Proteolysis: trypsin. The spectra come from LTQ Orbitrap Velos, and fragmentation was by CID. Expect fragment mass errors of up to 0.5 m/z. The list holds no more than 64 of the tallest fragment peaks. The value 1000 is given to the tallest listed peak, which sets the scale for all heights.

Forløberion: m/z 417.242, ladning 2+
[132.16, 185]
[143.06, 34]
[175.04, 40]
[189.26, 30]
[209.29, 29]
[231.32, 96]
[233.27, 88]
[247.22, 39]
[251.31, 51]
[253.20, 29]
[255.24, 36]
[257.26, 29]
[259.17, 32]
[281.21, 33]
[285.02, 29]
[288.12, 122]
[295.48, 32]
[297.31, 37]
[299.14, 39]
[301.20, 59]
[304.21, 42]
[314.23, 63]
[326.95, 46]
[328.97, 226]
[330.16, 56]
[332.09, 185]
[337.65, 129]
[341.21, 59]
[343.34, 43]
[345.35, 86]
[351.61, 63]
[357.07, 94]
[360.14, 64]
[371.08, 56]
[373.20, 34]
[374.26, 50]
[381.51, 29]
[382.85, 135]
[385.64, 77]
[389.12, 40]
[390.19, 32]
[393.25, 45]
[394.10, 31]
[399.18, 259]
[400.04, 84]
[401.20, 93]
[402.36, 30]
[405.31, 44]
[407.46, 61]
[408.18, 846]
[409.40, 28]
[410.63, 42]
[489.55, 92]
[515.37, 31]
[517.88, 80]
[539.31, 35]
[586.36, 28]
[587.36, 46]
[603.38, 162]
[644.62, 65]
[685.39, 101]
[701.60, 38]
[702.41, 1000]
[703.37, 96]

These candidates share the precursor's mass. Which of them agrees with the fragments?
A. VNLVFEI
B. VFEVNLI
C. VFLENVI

The answer is C. b and y ions matched to peaks: 4 for A, 4 for B and 9 for C.

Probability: 0.95
Assignments:
132.16	y1
231.32	y2
247.22	b2
332.09	a3
345.35	y3
360.14	b3
408.18	parent-18^2+
489.55	b4
586.36	b5-17
587.36	y5
603.38	b5
685.39	b6-17
702.41	b6
703.37	b6 isotope